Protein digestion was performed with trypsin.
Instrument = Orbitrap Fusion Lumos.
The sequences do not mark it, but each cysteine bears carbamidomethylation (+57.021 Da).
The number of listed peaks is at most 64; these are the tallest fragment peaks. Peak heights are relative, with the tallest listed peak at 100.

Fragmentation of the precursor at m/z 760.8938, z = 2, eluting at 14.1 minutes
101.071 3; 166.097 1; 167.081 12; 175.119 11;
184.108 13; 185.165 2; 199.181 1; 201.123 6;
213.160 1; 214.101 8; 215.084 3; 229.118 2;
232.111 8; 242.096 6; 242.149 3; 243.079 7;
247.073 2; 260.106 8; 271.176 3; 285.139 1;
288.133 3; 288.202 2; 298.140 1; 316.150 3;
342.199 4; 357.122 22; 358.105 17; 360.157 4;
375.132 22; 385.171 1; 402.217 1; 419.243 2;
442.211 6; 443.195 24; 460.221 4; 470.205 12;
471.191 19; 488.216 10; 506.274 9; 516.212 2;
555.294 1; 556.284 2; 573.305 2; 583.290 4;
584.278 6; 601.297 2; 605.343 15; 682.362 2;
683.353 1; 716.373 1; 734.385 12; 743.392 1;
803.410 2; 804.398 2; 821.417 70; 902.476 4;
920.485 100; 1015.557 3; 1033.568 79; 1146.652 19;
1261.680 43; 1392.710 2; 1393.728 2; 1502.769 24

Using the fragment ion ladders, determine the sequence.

A precursor at m/z 760.8938 with charge 2+ means a neutral mass of 1519.773 Da.

y series, read from the C-terminus, beginning at water plus a proton (19.018):
y1 175.119: +156.101 = R
y2 288.202: +113.083 = L/I
y3 419.243: +131.041 = M
y4 506.274: +87.031 = S
y5 605.343: +99.069 = V
y6 734.385: +129.042 = E
y7 821.417: +87.032 = S
y8 920.485: +99.068 = V
y9 1033.568: +113.083 = L/I
y10 1146.652: +113.084 = L/I
y11 1261.680: +115.028 = D
y12 1392.710: +131.030 = M
Interval from the last y ion to the full peptide (MH+): 128.07 = Q

The b series is read from the N-terminus and starts from a proton (1.007):
b2 260.106: +259.099 = a gap consistent with C(+57.02) + V, or M + Q
b3 375.132: +115.026 = D
b4 488.216: +113.084 = L/I
b5 601.297: +113.081 = L/I

matched_peptide = QMDIIVSEVSMIR; calculated_mass = 1519.774 Da. Note that the steps do not separate L from I.

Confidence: 99%
Ions assigned:
m/z 175.119: y1 +R
m/z 288.202: y2 +I
m/z 419.243: y3 +M
m/z 506.274: y4 +S
m/z 605.343: y5 +V
m/z 734.385: y6 +E
m/z 821.417: y7 +S
m/z 920.485: y8 +V
m/z 1033.568: y9 +I
m/z 1146.652: y10 +I
m/z 1261.680: y11 +D
m/z 1392.710: y12 +M
m/z 260.106: b2 +QM
m/z 375.132: b3 +D
m/z 488.216: b4 +I
m/z 601.297: b5 +I
m/z 271.176: y2-NH3
m/z 402.217: y3-NH3
m/z 716.373: y6-H2O
m/z 803.410: y7-H2O
m/z 804.398: y7-NH3
m/z 902.476: y8-H2O
m/z 1015.557: y9-H2O
m/z 242.096: b2-H2O
m/z 243.079: b2-NH3
m/z 357.122: b3-H2O
m/z 358.105: b3-NH3
m/z 470.205: b4-H2O
m/z 471.191: b4-NH3
m/z 583.290: b5-H2O
m/z 584.278: b5-NH3
m/z 682.362: b6-H2O
m/z 101.071: a1
m/z 232.111: a2
m/z 460.221: a4
m/z 573.305: a5
m/z 185.165: internal-IV-CO
m/z 201.123: internal-DI-CO
m/z 213.160: internal-IV
m/z 229.118: internal-DI
m/z 247.073: internal-MD
m/z 298.140: internal-VSE-H2O
m/z 316.150: internal-VSE
m/z 342.199: internal-DII
m/z 360.157: internal-MDI